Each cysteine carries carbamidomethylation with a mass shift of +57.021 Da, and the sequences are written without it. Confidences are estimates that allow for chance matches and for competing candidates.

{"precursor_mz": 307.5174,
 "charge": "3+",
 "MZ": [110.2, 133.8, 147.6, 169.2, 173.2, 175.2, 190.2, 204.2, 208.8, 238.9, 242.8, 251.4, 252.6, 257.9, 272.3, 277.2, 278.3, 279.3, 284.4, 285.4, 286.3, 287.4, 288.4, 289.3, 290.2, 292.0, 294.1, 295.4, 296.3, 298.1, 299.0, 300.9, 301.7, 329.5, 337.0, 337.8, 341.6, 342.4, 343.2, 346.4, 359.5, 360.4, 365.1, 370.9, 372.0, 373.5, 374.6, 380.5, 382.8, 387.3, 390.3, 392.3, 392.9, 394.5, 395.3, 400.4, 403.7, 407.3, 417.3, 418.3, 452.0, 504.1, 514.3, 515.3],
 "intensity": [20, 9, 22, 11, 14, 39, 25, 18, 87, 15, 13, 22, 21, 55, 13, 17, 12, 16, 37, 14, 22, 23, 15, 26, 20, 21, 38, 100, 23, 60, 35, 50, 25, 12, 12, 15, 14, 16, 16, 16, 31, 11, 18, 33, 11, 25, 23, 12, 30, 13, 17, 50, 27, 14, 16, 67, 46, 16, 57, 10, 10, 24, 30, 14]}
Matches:
1. HRLPLER [fairly high]
Elemental formula: C40H69N15O10
Precursor error: -5.2 ppm
Matched intensity: 19%
Cleavages seen: 5 of 6
Residues whose order the peaks leave open: L5-E6
Interpreted peaks: 417.3 (y3), 257.9 (y4^2+), 392.3 (y6^2+), 175.2 (y1), 294.1 (b2), 514.3 (y4), 252.6 (b4^2+), 407.3 (b3), 418.3 (y3 isotope)

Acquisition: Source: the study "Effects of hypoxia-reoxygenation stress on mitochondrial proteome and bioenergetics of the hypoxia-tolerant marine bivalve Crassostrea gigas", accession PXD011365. The sample was prepared from Magallana gigas. Recorded for this sample: material: gill mitochondria; extract: phosphoprotein-enriched mitochondrial proteins. Proteins were subjected to digestion with trypsin. Low-resolution MS/MS; allow 0.5 m/z on fragment masses.